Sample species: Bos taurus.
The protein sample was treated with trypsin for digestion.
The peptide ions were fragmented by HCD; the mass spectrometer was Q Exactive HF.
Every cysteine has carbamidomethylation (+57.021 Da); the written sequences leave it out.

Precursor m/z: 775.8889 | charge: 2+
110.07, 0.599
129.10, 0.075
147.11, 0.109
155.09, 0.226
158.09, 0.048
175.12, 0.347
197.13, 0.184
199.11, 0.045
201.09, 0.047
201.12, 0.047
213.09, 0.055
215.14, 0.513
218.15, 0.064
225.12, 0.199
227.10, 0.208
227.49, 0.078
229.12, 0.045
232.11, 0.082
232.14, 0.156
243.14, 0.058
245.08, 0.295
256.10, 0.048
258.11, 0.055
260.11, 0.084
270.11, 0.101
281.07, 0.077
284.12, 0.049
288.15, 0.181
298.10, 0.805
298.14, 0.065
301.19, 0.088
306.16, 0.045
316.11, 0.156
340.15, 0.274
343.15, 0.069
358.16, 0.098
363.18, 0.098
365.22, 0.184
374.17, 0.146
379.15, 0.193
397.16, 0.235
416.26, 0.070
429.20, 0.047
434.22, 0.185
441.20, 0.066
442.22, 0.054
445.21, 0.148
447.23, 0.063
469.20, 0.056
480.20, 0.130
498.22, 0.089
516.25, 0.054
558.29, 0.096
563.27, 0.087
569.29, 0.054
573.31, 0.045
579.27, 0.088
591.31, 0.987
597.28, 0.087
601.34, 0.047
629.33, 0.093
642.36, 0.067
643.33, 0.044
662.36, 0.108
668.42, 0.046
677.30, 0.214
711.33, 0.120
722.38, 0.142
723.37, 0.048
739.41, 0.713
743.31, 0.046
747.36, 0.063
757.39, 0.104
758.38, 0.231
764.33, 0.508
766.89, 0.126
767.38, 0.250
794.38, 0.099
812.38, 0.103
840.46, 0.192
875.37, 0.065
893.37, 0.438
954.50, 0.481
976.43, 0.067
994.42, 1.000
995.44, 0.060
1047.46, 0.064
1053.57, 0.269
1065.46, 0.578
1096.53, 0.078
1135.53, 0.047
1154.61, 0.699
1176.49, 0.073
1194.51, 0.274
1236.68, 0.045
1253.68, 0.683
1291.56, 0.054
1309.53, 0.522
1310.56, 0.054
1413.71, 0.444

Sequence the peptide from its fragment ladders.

Precursor: m/z 775.8889; charge: 2+; neutral mass: 1549.763 Da.

For the y series, read from the C-terminus and start from water plus a proton (19.018):
y1 175.12: +156.10 = R
y3 416.26: +241.14 = maybe L/I + Q; order not shown
y5 642.36: +226.10 = maybe E + P; order not shown
y6 739.41: +97.05 = P
y7 840.46: +101.05 = T
y8 954.50: +114.04 = N
y9 1053.57: +99.07 = V
y10 1154.61: +101.04 = T
y11 1253.68: +99.07 = V
y12 1413.71: +160.03 = C(+57.02)
Delta (MH+ - last y): 137.06 = H

b series, N-terminal residue first, counted from a proton (1.007):
b2 298.10: +297.09 = maybe C(+57.02) + H; order not shown
b3 397.16: +99.06 = V
b4 498.22: +101.06 = T
b5 597.28: +99.06 = V
b6 711.33: +114.05 = N
b7 812.38: +101.05 = T
b(n) 1135.53: +323.15 = maybe H + W; order not shown
From the end of the b ladder to the whole peptide (MH+, less water): 397.23 = residues left unassigned

These singly charged ions give only part of the sequence: HCVTVNTP<gap 226.10><gap 241.14>R.

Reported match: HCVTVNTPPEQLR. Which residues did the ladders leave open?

226.10 = PE (calculated 226.095)
241.14 = QL (calculated 241.143)
Peptide mass: 1549.767 Da (calculated).

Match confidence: high, 99%
Peaks accounted for: {"175.12": "y1", "416.26": "y3", "642.36": "y5", "739.41": "y6", "840.46": "y7", "954.50": "y8", "1053.57": "y9", "1154.61": "y10", "1253.68": "y11", "1413.71": "y12", "298.10": "b2", "397.16": "b3", "498.22": "b4", "597.28": "b5", "711.33": "b6", "812.38": "b7", "1135.53": "b10", "158.09": "y1-NH3", "722.38": "y6-NH3", "569.29": "y10-NH3²⁺", "1236.68": "y11-NH3", "379.15": "b3-H2O", "480.20": "b4-H2O", "579.27": "b5-H2O", "270.11": "a2", "766.89": "p-H2O²⁺", "767.38": "p-NH3²⁺", "110.07": "imm(H)"}
Probably co-isolated: ELDEATESNEAMGR, 2+, precursor 776.33. Ions: b2 243.14, b3 358.16, y3 363.18, y4 434.22, y7 764.33, y8 893.37, y9 994.42, y10 1065.46, y11 1194.51, y12 1309.53